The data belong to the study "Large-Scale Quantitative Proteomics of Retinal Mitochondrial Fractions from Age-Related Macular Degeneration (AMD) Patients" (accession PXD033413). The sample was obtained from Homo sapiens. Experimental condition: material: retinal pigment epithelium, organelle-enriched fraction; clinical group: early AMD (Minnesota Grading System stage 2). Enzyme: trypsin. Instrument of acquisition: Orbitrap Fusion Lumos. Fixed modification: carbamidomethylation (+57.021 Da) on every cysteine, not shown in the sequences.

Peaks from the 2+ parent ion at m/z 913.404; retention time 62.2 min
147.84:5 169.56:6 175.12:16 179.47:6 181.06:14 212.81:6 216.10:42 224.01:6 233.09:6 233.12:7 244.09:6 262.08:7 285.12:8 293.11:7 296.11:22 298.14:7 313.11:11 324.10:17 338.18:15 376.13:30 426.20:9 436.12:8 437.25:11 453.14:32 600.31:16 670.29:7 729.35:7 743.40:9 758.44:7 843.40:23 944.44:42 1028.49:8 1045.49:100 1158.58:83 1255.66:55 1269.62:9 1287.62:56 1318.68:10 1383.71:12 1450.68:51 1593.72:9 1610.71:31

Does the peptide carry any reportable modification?
No modifications to list.

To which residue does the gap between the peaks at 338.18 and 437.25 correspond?
That is a gap of 99.07, so it matches valine (V) (residue mass 99.07).

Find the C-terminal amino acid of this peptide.
It is arginine (R).

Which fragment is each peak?
y1 175.12 | y2 338.18 | y3 437.25 | y4 600.31 | y5 729.35 | y6 843.40 | y7 944.44 | y8 1045.49 | y9 1158.58 | y10 1287.62 | y11 1450.68 | y12 1610.71 | b2 216.10 | b3 376.13 | y10-H2O 1269.62 | internal NE 244.09 | internal YE 293.11 | internal CY-CO 296.11 | internal CY 324.10 | internal YVY 426.20 | internal CYE 453.14

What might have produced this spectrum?
SQCYELTTNEYVYR - 99%

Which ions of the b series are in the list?
b2 and b3.

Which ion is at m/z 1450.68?
mz=1450.68; ion=y11; description=the last 11 residues (YELTTNEYVYR), charge 1+

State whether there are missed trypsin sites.
No site was missed.